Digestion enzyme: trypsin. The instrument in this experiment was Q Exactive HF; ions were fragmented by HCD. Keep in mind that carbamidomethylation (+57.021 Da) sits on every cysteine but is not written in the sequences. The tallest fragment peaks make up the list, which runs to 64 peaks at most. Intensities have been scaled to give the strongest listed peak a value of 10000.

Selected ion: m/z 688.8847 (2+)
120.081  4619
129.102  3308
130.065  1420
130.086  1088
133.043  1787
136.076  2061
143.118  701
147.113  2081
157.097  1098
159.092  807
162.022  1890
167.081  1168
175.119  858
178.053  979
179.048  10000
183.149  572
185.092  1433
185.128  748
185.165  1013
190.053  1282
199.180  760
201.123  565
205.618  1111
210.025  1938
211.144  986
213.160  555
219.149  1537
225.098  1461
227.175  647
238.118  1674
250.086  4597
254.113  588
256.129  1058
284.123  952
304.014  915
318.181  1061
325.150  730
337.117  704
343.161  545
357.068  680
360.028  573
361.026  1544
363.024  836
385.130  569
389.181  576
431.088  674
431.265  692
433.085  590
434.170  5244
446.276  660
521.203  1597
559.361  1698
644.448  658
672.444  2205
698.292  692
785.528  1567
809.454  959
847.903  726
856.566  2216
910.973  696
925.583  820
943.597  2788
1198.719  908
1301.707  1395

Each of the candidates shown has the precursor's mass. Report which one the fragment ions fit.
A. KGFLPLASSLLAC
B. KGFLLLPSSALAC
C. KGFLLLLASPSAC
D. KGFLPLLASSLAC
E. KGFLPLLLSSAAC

The answer is C. b and y ion matches: 4 for A, 6 for B, 12 for C, 4 for D and 4 for E.

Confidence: 99%
Matched peaks: immonium F = 120.081 | immonium C(cam) = 133.043 | internal-SP-28 = 157.097 | internal-SP-18 = 167.081 | y1 = 179.048 | internal-SP = 185.092 | internal-LA = 185.128 | internal-LL-28 = 199.180 | internal-LL = 227.175 | internal-ASP-18 = 238.118 | y2 = 250.086 | internal-ASP = 256.129 | internal-GFL = 318.181 | y3 = 337.117 | internal-ASPS = 343.161 | internal-GFLL = 431.265 | y4 = 434.170 | b4 = 446.276 | y5 = 521.203 | b5 = 559.361 | a6 = 644.448 | b6 = 672.444 | b7 = 785.528 | b8 = 856.566 | b9-18 = 925.583 | b9 = 943.597 | b12 = 1198.719